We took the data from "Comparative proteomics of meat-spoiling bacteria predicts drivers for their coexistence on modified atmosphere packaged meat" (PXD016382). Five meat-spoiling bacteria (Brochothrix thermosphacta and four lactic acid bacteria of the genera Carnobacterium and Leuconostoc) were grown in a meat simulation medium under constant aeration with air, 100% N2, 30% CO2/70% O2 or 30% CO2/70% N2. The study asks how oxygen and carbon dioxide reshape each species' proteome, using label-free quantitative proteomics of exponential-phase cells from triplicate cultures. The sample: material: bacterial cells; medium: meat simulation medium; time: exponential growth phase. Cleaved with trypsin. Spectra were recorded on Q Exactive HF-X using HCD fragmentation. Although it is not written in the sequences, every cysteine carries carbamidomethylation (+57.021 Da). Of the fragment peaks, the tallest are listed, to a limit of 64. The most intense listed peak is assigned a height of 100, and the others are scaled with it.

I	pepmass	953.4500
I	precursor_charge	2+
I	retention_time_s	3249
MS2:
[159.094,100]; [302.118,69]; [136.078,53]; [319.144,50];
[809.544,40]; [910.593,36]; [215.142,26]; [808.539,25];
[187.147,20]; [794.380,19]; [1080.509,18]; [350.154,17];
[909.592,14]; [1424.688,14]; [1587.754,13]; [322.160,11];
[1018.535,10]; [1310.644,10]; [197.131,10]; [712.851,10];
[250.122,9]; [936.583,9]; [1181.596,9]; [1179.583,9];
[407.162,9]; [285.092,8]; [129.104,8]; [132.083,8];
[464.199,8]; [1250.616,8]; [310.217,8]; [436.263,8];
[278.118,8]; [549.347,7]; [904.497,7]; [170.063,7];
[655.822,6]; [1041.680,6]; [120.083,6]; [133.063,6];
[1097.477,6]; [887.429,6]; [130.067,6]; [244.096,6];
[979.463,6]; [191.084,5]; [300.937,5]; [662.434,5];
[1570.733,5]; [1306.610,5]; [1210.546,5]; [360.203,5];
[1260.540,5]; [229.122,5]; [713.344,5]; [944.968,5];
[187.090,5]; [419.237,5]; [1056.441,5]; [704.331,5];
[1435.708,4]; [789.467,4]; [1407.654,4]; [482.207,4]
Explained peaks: 133.063 = y1 +N | 319.144 = y2 +W | 482.207 = y3 +Y | 215.142 = b2 +IT | 789.467 = b7 | 904.497 = b8 +D | 1018.535 = b9 +N | 1181.596 = b10 +Y | 1310.644 = b11 +E | 655.822 = b11 2+ | 1424.688 = b12 +N | 712.851 = b12 2+ | 1587.754 = b13 +Y | 794.380 = b13 2+ | 887.429 = b14 2+ +W | 302.118 = y2-NH3 | 464.199 = y3-H2O | 197.131 = b2-H2O | 310.217 = b3-H2O | 1407.654 = b12-NH3 | 704.331 = b12-NH3 2+ | 1570.733 = b13-NH3 | 187.147 = a2 | 244.096 = int EN | 250.122 = int NY-CO | 278.118 = int NY | 322.160 = int YW-CO | 350.154 = int YW | 407.162 = int NYE | 419.237 = int TLGF | 120.083 = imm F | 136.078 = imm Y | 159.094 = imm W
Candidate sequences:
1. ITLGFKEDNYENYWN - 99%
Elemental formula: C88H120N20O28 | Calculated mass: 1904.8581 Da | Mass error: +14.3 ppm | Cleavages seen: 9 of 14 | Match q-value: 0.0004 | Source protein: Putative oxidoreductase with thioredoxin domain (yusI, A0A1D2KKU5) | Protein positions: 103-117 | Protein's organism: Brochothrix thermosphacta | Order taken from the database: I1-T2, L3-E7